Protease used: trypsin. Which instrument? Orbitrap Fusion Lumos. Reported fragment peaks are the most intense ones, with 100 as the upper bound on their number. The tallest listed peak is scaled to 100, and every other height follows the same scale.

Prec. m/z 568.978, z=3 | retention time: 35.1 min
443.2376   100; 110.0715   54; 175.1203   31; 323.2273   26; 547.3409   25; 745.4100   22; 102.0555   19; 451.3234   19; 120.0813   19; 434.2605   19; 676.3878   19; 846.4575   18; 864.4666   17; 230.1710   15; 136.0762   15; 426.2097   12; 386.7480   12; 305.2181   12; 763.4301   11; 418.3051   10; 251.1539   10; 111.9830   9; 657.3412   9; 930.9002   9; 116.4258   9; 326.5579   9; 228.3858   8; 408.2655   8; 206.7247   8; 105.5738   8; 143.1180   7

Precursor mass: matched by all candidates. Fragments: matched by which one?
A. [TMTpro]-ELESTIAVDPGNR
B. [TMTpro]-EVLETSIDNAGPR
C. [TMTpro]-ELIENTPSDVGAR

A, that is, [TMTpro]-ELESTIAVDPGNR.

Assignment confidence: very strong, 99%
Peak labels:
  175.12 y1+
  443.24 y4+
  657.34 y6+
  434.26 b1+
  547.34 b2+
  676.39 b3+
  763.43 b4+
  864.47 b5+
  426.21 y4-NH3+
  745.41 b4-H2O+
  846.46 b5-H2O+
  102.06 imm(E)
  305.22 tag ion